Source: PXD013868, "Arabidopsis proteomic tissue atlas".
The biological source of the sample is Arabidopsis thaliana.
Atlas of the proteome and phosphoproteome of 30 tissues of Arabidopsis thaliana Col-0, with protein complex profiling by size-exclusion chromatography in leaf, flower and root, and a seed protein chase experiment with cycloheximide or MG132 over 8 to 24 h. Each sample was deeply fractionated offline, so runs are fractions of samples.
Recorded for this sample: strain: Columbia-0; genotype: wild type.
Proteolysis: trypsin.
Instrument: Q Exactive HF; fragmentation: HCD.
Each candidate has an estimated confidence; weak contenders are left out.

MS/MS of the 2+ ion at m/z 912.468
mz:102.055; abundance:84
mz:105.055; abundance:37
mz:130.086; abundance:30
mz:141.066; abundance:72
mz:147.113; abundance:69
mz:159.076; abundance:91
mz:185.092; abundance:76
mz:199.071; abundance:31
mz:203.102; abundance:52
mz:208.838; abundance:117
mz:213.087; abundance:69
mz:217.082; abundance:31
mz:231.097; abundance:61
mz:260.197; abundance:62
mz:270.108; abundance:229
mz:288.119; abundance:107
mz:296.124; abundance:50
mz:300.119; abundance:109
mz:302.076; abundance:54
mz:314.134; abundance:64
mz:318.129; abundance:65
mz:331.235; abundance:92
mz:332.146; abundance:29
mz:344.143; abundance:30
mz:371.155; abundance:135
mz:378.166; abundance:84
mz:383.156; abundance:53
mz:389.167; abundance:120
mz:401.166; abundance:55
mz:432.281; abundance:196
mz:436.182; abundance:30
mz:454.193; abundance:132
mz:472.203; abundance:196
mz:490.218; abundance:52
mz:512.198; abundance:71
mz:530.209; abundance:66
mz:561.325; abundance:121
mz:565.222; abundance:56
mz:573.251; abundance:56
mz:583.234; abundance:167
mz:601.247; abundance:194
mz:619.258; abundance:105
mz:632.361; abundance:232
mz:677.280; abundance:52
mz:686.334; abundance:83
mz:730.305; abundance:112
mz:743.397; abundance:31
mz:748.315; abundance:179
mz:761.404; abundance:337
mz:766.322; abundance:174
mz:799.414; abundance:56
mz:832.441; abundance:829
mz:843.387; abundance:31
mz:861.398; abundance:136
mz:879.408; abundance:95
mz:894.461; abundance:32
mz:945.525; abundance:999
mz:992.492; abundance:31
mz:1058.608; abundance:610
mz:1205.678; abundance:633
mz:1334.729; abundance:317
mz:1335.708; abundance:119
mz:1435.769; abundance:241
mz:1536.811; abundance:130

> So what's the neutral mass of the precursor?
1822.921 Da, the result of (m/z minus 1.00728) times 2.

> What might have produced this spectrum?
ASETTEFIIAEAETALK (0.99)

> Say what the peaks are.
102.055 [Imm-E], 130.086 [y1-NH3], 141.066 [b2-H2O], 147.113 [y1], 159.076 [b2], 185.092 [int TT-H2O], 199.071 [int SE-H2O], 203.102 [int TT], 213.087 [int ET-H2O], 217.082 [int SE], 231.097 [int ET], 260.197 [y2], 270.108 [b3-H2O], 288.119 [b3], 300.119 [int SET-H2O], 314.134 [int ETT-H2O], 318.129 [int SET], 331.235 [y3], 332.146 [int ETT], 371.155 [b4-H2O], 378.166 [int TEF], 389.167 [b4], 401.166 [int AEAE], 432.281 [y4], 472.203 [b5-H2O], 490.218 [b5], 561.325 [y5], 601.247 [b6-H2O], 619.258 [b6], 632.361 [y6], 743.397 [y7-H2O], 748.315 [b7-H2O], 761.404 [y7], 766.322 [b7], 832.441 [y8], 861.398 [b8-H2O], 879.408 [b8], 945.525 [y9], 992.492 [b9], 1058.608 [y10], 1205.678 [y11], 1334.729 [y12], 1435.769 [y13], 1536.811 [y14]

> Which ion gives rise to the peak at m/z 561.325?
Ion: y5. m/z: 561.325. Corresponds to the last 5 residues (ETALK), charge 1+.

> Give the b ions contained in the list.
b2, b3, b4, b5, b6, b7, b8 and b9.

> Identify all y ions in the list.
y1, y2, y3, y4, y5, y6, y7, y8, y9, y10, y11, y12, y13 and y14.